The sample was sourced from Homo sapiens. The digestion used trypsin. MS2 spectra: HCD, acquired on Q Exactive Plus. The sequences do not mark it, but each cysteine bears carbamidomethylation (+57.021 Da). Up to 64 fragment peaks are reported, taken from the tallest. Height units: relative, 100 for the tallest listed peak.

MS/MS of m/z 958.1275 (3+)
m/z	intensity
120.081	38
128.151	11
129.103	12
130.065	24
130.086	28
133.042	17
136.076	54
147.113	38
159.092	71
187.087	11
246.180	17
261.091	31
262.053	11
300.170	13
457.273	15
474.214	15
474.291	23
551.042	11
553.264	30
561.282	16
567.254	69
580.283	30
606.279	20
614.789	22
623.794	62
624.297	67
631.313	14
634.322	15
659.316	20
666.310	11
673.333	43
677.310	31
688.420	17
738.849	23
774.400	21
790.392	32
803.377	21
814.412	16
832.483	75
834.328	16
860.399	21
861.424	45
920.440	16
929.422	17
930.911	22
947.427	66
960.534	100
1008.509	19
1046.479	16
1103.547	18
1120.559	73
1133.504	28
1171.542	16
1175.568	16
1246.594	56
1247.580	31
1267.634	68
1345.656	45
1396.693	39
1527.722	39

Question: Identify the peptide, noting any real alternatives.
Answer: {"SPPGHDDQLWLVMEFCGAGSITDLVK": "high, 99%"}

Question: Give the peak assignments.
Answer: 960.534: y10; 832.483: y8; 1120.559: y11; 159.092: imm. W; 567.254: b10²⁺; 1267.634: y12; 624.297: b11²⁺ isotope; 947.427: b9; 623.794: b11²⁺; 1246.594: b11; 1345.656: b12; 861.424: y16-H2O²⁺; 673.333: b12²⁺; 1527.722: y14; 1396.693: y13; 147.113: y1; 120.081: imm. F; 261.091: int(ME); 1133.504: b10; 130.086: y1-NH3; 474.291: y4; 738.849: b13²⁺; 614.789: b11-H2O²⁺; 803.377: b14²⁺; 1103.547: y11-NH3; 929.422: b9-H2O; 133.042: imm. C(cam); 688.420: y6; 246.180: y2; 834.328: b8; 457.273: y4-NH3; 474.214: b9²⁺; 634.322: y12²⁺; 300.170: int(LW); 129.103: y1-H2O

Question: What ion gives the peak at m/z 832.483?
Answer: You are looking at y8 at m/z 832.483, which corresponds to the last 8 residues (GSITDLVK), charge 1+.

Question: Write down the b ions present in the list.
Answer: b8, b9, b10, b11, b12, b13 and b14.